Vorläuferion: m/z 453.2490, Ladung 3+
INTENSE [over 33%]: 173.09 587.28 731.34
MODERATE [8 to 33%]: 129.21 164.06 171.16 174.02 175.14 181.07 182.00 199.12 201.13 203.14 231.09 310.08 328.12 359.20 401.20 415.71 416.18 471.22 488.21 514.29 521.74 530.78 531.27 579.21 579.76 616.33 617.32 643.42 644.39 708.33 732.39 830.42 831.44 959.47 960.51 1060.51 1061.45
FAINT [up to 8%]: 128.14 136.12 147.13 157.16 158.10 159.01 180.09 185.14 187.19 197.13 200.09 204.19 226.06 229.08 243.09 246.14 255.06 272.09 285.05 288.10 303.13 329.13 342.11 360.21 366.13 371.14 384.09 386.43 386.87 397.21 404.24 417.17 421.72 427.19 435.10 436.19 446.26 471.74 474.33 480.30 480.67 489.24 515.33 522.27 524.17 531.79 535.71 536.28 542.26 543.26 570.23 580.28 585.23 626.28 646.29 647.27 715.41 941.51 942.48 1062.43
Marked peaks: y1 +R (175.14), y2 +A (246.14), y3 +I (359.20), y4 +E (488.21), y5 +K (616.33), y6 +D (731.34), y6++ (366.13), y7 +V (830.42), y7++ (415.71), y8 +E (959.47), y8++ (480.30), y9 +T (1060.51), y9++ (531.27), y10++ +P (579.21), b2 +SI (201.13), y2-NH3 (229.08), y9-H2O++ (521.74), a2 (173.09), y4-NH3 or y8-H2O++ (471.22), y3 isotope (360.21), y4 isotope (489.24), y5 isotope (617.32), y6 isotope (732.39), y7 isotope (831.44), y8 isotope (960.51), y9 isotope (1061.45)
Peptide matches:
1) SIPTEVDKEIAR (prob. 99%)
Modified residues: none | Chemical formula: C58H100N16O21 | Calculated monoisotopic mass: 1356.7249 Da | Precursor mass error: +0.2 ppm | Matched intensity: 50% | Cleavages seen: 10 of 11 | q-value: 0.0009 | Species: Trichodesmium erythraeum | Observed mass: 1356.725 Da | Specificity: one end was not made by the enzyme | Residues whose order the peaks leave open: S1-I2

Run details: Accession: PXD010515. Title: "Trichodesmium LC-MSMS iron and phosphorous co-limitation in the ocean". The sample material stems from Trichodesmium erythraeum IMS101. Proteolysis: trypsin. The data come from Orbitrap Fusion. Low-resolution MS/MS; allow 0.5 m/z on fragment masses.